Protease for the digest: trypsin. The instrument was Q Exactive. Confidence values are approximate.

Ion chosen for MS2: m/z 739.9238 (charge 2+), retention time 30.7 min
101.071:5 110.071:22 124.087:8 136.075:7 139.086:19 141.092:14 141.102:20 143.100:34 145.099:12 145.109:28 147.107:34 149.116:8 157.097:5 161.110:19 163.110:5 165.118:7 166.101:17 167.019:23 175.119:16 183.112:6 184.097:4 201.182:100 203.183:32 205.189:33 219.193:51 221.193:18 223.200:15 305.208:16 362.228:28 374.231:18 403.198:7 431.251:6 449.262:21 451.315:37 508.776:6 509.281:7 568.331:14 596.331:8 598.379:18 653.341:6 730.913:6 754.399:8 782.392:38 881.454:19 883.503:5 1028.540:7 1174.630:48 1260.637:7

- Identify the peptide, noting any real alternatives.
  1. [+304.2054]-GSFGEVFK[+304.2054] [0.99]

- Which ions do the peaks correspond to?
  451.315 y1, 598.379 y2, 883.503 y5, 362.228 b1, 449.262 b2, 596.331 b3, 653.341 b4, 782.392 b5, 881.454 b6, 1028.540 b7, 431.251 b2-H2O, 568.331 a3, 754.399 a5, 730.913 parent-H2O(2+), 305.208 intact tag

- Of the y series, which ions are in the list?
  y1, y2 and y5.

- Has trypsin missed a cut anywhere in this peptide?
  No missed sites.

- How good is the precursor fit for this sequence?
  The m/z should be 739.9268 in theory, so the error is -4.0 ppm.

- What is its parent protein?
  Serine/threonine-protein kinase 24 (STK24, A0A346B537), residues 33 to 40.